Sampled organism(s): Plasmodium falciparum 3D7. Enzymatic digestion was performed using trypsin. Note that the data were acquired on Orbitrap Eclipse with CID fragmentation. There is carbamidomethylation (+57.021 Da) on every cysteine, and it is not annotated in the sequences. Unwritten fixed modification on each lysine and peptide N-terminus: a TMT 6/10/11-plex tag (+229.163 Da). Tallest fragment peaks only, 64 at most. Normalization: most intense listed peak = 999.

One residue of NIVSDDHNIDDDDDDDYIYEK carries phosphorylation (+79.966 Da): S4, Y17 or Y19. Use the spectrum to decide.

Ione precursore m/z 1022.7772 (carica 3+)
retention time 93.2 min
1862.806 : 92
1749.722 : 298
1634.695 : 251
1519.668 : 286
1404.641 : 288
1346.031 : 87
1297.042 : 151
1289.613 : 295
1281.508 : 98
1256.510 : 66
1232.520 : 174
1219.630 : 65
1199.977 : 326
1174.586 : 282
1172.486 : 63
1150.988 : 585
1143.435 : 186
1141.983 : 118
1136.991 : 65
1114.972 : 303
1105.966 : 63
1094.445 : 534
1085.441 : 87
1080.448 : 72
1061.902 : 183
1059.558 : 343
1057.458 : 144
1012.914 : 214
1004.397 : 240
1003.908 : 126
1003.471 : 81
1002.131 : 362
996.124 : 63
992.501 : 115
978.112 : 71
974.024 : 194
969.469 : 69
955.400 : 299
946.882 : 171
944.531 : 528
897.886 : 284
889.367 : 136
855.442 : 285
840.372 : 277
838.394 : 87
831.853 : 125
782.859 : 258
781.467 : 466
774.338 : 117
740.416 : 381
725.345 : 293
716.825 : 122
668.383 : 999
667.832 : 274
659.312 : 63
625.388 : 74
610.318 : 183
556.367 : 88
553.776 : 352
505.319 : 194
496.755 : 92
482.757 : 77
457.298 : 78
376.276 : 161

The assignment to S4 agrees with y(5) at 944.531, y(6) at 1059.558 and y(16)(2+) at 1114.972, while the assignment to Y17 does not. ion(s): y(3) at 668.383, y(4) at 781.467 and y(5) at 944.531 | fits: S4 | does not fit: Y19. Modified at S4: NIVS(+79.97)DDHNIDDDDDDDYIYEK.

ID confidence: 0.99
Fragment assignments: y(1) at 376.276; b(2) at 457.298; b(7)-98(2+) at 496.755; y(2) at 505.319; b(8)-98(2+) at 553.776; b(3) at 556.367; b(9)-98(2+) at 610.318; b(4)-98 at 625.388; b(9)(2+) at 659.312; b(10)-98(2+) at 667.832; y(3) at 668.383; b(10)(2+) at 716.825; b(11)-98(2+) at 725.345; b(5)-98 at 740.416; b(11)(2+) at 774.338; y(4) at 781.467; b(12)-98(2+) at 782.859; b(12)(2+) at 831.853; b(5) at 838.394; b(13)-98(2+) at 840.372; b(6)-98 at 855.442; b(13)(2+) at 889.367; b(14)-98(2+) at 897.886; y(5) at 944.531; b(14)(2+) at 946.882; b(15)-98(2+) at 955.400; b(7)-98 at 992.501; b(15)(2+) at 1004.397; b(16)-98(2+) at 1012.914; y(15)(2+) at 1057.458; y(6) at 1059.558; b(16)(2+) at 1061.902; b(17)-98(2+) at 1094.445; y(16)-18(2+) at 1105.966; y(16)(2+) at 1114.972; b(17)(2+) at 1143.435; b(18)-98(2+) at 1150.988; y(17)(2+) at 1172.486; y(7) at 1174.586; b(18)(2+) at 1199.977; b(9)-98 at 1219.630; b(19)-98(2+) at 1232.520; b(19)(2+) at 1281.508; y(8) at 1289.613; b(20)-98(2+) at 1297.042; b(20)(2+) at 1346.031; y(9) at 1404.641; y(10) at 1519.668; y(11) at 1634.695; y(12) at 1749.722; y(13) at 1862.806